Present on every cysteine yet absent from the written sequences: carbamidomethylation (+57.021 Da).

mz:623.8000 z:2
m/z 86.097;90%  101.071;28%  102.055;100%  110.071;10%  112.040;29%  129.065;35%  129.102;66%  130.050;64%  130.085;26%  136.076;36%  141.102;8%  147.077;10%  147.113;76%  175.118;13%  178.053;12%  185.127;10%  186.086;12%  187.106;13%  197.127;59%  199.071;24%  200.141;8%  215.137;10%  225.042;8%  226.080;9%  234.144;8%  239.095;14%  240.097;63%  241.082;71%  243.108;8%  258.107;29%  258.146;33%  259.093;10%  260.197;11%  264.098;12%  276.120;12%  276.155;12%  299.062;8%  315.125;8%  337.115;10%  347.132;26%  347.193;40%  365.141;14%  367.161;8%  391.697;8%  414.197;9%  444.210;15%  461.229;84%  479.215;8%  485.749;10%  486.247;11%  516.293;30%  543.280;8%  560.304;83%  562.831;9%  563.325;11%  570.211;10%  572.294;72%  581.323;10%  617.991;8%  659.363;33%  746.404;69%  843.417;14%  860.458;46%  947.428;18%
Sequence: [Acetyl]-SEQNSVVNAEK 0.99
Modifications: acetylation on the N-terminus | Chemical formula: C50H83N15O22 | Calculated monoisotopic mass: 1245.5837 Da | Backbone bonds with an ion: 9 of 10 | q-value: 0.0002 | Protein match: ADP-ribosylation factor guanine nucleotide-exchange factor SEC7 (SEC7, P11075) | Protein positions: 2-12 | Taxon: Saccharomyces cerevisiae | Neutral mass: 1245.585 Da | Residues whose order the peaks leave open: S5-V6
Assignments:
101.071: immonium Q
102.055: a1
129.102: y1-H2O
130.050: b1
130.085: y1-NH3
147.113: y1
186.086: int NA
187.106: int SV
240.097: int EQ-H2O
241.082: b2-H2O
243.108: int QN
258.107: int EQ
258.146: y2-H2O
259.093: b2
276.155: y2
347.193: y3
414.197: int VNAE
444.210: y4-NH3
461.229: y4
485.749: y9-H2O^2
486.247: y9-NH3^2
543.280: y5-NH3
560.304: y5
570.211: b5-H2O
746.404: y7
843.417: y8-NH3
860.458: y8

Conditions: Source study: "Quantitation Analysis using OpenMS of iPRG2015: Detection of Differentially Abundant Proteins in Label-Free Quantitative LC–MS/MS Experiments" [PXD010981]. The specimen is from Saccharomyces cerevisiae. Sample conditions: strain: S288c (ATCC 204508); material: tryptic digest of whole cells with spiked-in protein digests; spike-in mixture: sample 1. The enzyme used for digestion was trypsin. Measured on Q Exactive (HCD).